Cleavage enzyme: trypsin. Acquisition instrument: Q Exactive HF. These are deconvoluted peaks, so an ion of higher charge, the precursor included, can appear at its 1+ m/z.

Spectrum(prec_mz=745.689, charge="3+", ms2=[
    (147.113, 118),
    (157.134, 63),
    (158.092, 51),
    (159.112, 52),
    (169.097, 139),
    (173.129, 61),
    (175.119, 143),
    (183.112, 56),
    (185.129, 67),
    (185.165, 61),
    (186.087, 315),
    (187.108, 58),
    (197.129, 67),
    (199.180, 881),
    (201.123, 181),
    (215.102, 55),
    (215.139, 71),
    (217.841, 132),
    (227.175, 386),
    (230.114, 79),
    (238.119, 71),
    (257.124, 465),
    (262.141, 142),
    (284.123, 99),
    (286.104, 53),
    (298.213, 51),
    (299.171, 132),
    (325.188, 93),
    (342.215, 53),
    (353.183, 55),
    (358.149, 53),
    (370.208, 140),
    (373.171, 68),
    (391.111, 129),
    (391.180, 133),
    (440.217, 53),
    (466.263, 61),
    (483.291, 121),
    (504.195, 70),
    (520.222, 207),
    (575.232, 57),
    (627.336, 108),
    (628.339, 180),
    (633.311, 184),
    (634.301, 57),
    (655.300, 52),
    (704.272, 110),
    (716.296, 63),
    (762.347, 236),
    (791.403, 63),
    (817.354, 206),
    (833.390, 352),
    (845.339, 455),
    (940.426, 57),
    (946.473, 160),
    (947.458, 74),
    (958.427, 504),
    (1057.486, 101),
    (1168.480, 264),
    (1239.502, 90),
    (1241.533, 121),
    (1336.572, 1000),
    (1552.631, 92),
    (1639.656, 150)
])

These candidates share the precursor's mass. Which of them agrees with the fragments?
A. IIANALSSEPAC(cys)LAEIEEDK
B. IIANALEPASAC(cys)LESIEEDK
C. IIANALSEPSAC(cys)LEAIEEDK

A, which is IIANALSSEPAC(cys)LAEIEEDK.

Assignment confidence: 0.90
Annotated peaks:
m/z 1336.572: y11
m/z 199.180: a2
m/z 257.124: int. ANA
m/z 227.175: b2
m/z 833.390: y7
m/z 186.087: int. AN
m/z 1168.480: y9
m/z 762.347: y6
m/z 520.222: y4
m/z 633.311: y5
m/z 201.123: int. LS
m/z 946.473: y8
m/z 1639.656: y14
m/z 262.141: y2
m/z 370.208: int. IANA
m/z 169.097: int. PA
m/z 391.180: y3
m/z 299.171: int. IAN
m/z 391.111: int. PAC(cys)
m/z 483.291: b5
m/z 147.113: y1
m/z 704.272: int. PAC(cys)LAE
m/z 1552.631: y13
m/z 1239.502: y10
m/z 504.195: int. PAC(cys)L
m/z 373.171: y3-H2O
m/z 185.129: int. IA
m/z 157.134: int. IA-CO
m/z 173.129: int. LS-CO
m/z 466.263: b5-NH3
m/z 575.232: int. PAC(cys)LA
m/z 183.112: int. LS-H2O
m/z 298.213: b3
m/z 158.092: int. AN-CO